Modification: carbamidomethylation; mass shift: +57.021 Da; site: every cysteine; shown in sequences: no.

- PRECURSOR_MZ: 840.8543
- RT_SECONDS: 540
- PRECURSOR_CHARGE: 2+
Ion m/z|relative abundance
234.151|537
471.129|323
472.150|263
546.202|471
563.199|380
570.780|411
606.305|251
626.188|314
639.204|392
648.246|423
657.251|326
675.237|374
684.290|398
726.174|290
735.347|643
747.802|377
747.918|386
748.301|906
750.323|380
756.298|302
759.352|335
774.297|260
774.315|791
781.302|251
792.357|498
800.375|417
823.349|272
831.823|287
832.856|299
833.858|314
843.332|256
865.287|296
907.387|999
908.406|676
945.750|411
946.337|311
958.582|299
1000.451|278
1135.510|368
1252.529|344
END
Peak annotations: y5 = 606.305 | y6 +E = 735.347 | y8 +GD = 907.387 | y10 +EV = 1135.510 | y13(2+) +EDD = 747.802 | b5 = 546.202 | b6 +E = 675.237 | b7 +V = 774.315 | b7-H2O = 756.298
Proposed sequence: SVEDDEVGDEEDKSK (prob. 90%)
Molecular formula: C66H105N17O34
Calculated monoisotopic mass: 1679.7010 Da
Explained intensity: 28%
Cleavages seen: 6 of 14
Protein match: Bridge-like lipid transfer protein family member 2 (BLTP2, Q14667)
Observed mass: 1679.694 Da

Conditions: The sample under study is from Homo sapiens. Recorded for this sample: material: esophagogastric junction tissue. Cleavage enzyme: trypsin. Spectrometer: autoflex.